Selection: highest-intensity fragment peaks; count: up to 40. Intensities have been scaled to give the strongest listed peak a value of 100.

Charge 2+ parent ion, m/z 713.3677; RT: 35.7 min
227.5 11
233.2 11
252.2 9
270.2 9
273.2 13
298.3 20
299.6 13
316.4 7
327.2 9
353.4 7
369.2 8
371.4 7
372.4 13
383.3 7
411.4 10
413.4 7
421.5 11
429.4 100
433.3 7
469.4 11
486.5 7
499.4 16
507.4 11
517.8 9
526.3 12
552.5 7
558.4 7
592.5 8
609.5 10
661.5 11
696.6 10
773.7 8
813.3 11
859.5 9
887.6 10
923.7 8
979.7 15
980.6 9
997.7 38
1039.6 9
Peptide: RGKSYSQTFHSK
Confidence: 0.85
PTMs: none
Chemical formula: C62H96N20O19
Calculated mass: 1424.7161 Da
Precursor error: +3.4 ppm
Backbone bonds with an ion: 3 of 11
Protein: Hspb11 protein (Ift25, Q8VDG4)
Position in protein: 40-51
Labelled peaks:
  353.4 y3-H2O
  371.4 y3
  411.4 b4-H2O
  429.4 b4
  499.4 y8 2+
  592.5 b5
  661.5 b6-H2O
  979.7 y8-H2O
  980.6 y8-H2O isotope
  997.7 y8

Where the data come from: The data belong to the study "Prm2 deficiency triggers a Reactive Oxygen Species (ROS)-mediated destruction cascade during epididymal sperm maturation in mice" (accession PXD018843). The analysed material came from Mus musculus. The digesting enzyme was trypsin. Fragment spectra were generated by CID and measured on LTQ Orbitrap Elite. The fragment scans are low resolution (about ±0.5 m/z).